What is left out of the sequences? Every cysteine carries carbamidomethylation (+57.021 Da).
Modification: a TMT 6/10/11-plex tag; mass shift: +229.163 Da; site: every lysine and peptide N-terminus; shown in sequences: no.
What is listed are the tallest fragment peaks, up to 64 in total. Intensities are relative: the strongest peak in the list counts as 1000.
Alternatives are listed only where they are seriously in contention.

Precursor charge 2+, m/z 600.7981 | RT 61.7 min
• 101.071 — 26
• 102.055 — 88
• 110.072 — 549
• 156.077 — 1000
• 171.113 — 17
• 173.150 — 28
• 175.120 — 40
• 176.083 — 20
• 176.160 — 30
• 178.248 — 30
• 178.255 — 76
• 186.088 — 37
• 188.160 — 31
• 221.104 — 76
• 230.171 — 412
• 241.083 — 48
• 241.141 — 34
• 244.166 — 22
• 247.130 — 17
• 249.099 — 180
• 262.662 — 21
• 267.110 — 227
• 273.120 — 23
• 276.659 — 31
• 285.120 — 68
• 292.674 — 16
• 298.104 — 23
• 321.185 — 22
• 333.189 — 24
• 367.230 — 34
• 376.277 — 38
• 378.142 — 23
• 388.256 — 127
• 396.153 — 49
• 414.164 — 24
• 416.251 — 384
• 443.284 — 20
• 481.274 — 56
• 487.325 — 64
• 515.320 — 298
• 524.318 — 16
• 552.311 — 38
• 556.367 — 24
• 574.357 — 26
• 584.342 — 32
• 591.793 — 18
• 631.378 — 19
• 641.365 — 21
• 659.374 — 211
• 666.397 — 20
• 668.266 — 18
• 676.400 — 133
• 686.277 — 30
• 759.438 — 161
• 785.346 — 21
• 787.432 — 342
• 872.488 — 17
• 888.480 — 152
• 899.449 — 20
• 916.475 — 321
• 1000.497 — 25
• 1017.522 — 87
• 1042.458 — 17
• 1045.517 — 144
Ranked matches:
- WVSGQEEH (0.99)
Mods: only the fixed ones | Mass error: +3.5 ppm | Bond coverage: 6 of 7 | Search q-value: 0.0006 | Species: Desulfitobacterium hafniense | Cleavage: one end was not made by the enzyme | Residues the ladder does not order: S3-G4
Assignments:
| m/z | ion |
|---|---|
| 101.071 | imm Q |
| 102.055 | imm E |
| 110.072 | imm H |
| 156.077 | y1 |
| 186.088 | int GQ |
| 230.171 | intact tag |
| 267.110 | y2-H2O |
| 273.120 | int SGQ |
| 285.120 | y2 |
| 388.256 | a1 |
| 396.153 | y3-H2O |
| 414.164 | y3 |
| 416.251 | b1 |
| 487.325 | a2 |
| 515.320 | b2 |
| 574.357 | a3 |
| 584.342 | b3-H2O |
| 591.793 | precursor-H2O(2+) |
| 631.378 | a4 |
| 641.365 | b4-H2O |
| 659.374 | b4 |
| 668.266 | y6-H2O |
| 686.277 | y6 |
| 759.438 | a5 |
| 785.346 | y7 |
| 787.432 | b5 |
| 888.480 | a6 |
| 899.449 | b6-NH3 |
| 916.475 | b6 |
| 1017.522 | a7 |
| 1045.517 | b7 |

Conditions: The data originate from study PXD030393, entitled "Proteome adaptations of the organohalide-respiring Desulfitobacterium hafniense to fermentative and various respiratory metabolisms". Organism of origin: Desulfitobacterium hafniense DCB-2. For digestion, trypsin was used. Acquisition: HCD on Orbitrap Fusion Lumos.